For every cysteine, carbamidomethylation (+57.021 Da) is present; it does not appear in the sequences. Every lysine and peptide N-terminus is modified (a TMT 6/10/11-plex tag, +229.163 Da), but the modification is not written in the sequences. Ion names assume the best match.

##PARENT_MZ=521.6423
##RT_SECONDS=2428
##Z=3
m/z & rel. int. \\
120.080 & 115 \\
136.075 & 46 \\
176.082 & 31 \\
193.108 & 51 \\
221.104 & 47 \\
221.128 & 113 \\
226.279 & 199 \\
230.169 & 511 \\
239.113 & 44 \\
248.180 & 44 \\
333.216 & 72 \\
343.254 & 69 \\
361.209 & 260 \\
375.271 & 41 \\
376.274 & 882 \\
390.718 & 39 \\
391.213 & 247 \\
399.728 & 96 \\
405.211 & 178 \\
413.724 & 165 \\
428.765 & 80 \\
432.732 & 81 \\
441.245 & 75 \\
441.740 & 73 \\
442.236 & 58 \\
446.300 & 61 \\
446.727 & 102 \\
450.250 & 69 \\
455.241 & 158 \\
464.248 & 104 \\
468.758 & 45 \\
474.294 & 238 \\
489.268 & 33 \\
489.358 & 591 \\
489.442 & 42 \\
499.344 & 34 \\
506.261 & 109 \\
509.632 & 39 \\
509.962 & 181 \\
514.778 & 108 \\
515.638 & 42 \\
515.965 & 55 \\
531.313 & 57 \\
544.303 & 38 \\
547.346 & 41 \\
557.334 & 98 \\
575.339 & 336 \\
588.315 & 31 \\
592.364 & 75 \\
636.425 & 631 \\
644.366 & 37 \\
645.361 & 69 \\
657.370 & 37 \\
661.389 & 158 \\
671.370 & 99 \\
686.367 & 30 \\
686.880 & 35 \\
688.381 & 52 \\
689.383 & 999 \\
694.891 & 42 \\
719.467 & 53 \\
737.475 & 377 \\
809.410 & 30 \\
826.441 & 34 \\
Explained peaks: 120.08: imm F, 221.10: int(HT-18), 230.17: whole tag, 239.11: int(HT), 333.22: a1, 361.21: b1, 376.27: y1, 405.21: b5-17^2, 413.72: b5^2, 428.77: y5-18^2, 446.30: a2, 455.24: b6-18^2, 464.25: b6^2, 474.29: b2, 489.36: y2, 515.64: prec-18^3, 515.97: prec-17^3, 547.35: a3, 557.33: b3-18, 575.34: b3, 636.43: y3, 661.39: a4, 671.37: b4-18, 689.38: b4, 719.47: y4-18, 737.48: y4, 809.41: b5-17, 826.44: b5
Suggested sequence: MLTNHTFIK 99%
Mods: only the fixed ones
Calculated mass: 1561.9056 Da
Explained intensity: 72%
Bonds covered: 8 of 8
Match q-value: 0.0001
Organism: Homo sapiens
Order taken from the database: none

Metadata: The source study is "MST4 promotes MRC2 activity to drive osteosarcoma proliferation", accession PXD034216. The sample comes from Homo sapiens. Recorded for this sample: strain: SaOS-2; material: osteosarcoma cells; tmt mix: MST4 overexpression and empty vector control, three replicates each. Proteolytic enzyme: trypsin. Peptides were fragmented with HCD and the spectra were recorded on Orbitrap Fusion.